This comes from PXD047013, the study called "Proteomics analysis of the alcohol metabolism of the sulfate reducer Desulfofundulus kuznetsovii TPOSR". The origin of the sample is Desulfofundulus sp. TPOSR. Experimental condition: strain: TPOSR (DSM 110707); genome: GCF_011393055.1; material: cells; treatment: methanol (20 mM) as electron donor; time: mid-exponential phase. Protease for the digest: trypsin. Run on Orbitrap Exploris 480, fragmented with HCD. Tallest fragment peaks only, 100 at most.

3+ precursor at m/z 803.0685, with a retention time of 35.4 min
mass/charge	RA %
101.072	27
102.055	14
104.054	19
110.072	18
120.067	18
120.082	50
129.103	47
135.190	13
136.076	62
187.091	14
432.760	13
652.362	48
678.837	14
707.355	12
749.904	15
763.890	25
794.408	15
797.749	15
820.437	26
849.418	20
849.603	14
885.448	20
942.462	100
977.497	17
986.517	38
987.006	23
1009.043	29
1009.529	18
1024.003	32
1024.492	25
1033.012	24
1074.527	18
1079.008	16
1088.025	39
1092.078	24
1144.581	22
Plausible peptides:
- SVNLERDYEHIGLIEDYQIT	0.90
Calculated mass: 2406.1703 Da
Intensity explained: 47%
Backbone bonds with an ion: 8 of 19
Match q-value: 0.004
Precursor neutral mass: 2406.184 Da
Specificity: one end was not made by the enzyme
Stretches of unproven order: S1-I11, E15-D16
Identified fragments: {"immonium Q": 101.072, "y_1-H2O+": 102.055, "immonium H": 110.072, "y_1+": 120.067, "immonium Y": 136.076, "b_11++": 678.837, "b_12++": 707.355, "b_13++": 763.890, "b_14++": 820.437, "b_16++": 942.462, "y_8-NH3+": 977.497, "b_17++": 1024.003, "b_18-H2O++": 1079.008, "b_18++": 1088.025, "b_19++": 1144.581}